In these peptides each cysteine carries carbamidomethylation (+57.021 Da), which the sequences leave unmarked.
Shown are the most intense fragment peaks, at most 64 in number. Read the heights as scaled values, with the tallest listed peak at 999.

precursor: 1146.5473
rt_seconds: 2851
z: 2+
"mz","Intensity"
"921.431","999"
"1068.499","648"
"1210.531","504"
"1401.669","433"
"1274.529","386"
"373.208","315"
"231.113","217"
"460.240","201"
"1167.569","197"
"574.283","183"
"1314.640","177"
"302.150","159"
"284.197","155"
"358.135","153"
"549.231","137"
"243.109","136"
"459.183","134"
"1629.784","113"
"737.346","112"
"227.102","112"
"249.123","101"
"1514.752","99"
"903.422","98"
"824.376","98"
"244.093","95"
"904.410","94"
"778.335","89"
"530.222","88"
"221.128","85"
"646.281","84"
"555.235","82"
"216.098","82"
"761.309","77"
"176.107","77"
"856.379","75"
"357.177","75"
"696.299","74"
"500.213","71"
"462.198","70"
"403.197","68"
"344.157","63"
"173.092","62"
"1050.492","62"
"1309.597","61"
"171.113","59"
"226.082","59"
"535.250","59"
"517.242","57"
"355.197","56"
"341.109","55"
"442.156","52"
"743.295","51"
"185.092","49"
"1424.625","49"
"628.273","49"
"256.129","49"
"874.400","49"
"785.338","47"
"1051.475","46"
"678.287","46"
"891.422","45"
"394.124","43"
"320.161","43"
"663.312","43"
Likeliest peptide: FTATNQDISFVFPSYNSPEK [near certain, 99%]
Modifications: none
Molecular formula: C105H150N24O34
Monoisotopic mass: 2291.0746 Da
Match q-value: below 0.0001
Taxon: Aliivibrio salmonicida
Observed mass: 2291.080 Da
Order not shown by the fragments: F1-T2, T4-N5, P18-K20
Fragment annotation: 921.431 (y8), 1068.499 (y9), 1401.669 (y12), 373.208 (y3), 231.113 (b2-H2O), 460.240 (y4), 1167.569 (y10), 574.283 (y5), 1314.640 (y11), 302.150 (b3-H2O), 358.135 (int NQD), 549.231 (int PSYNS), 243.109 (int NQ), 459.183 (int TNQD), 1629.784 (y14), 737.346 (y6), 227.102 (int PE), 249.123 (b2), 1514.752 (y13), 903.422 (y8-H2O), 824.376 (y7), 244.093 (int QD), 904.410 (y8-NH3), 778.335 (b7), 221.128 (a2), 646.281 (b6-NH3), 216.098 (int TN), 761.309 (b7-NH3), 357.177 (int QDI), 462.198 (int PSYN), 403.197 (b4-H2O), 344.157 (int TNQ), 173.092 (int TA), 1050.492 (y9-H2O), 535.250 (b5), 517.242 (b5-H2O), 355.197 (y3-H2O), 185.092 (int PS), 874.400 (b8-NH3), 1051.475 (y9-NH3), 891.422 (b8), 320.161 (b3), 663.312 (b6)

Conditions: The sample analysed here came from Aliivibrio salmonicida LFI1238. The sample: strain: LFI1238; medium: minimal medium with 1% beta-chitin as sole carbon source; time: mid-exponential phase. The proteins underwent trypsin digestion. Run on Q Exactive, fragmented with HCD.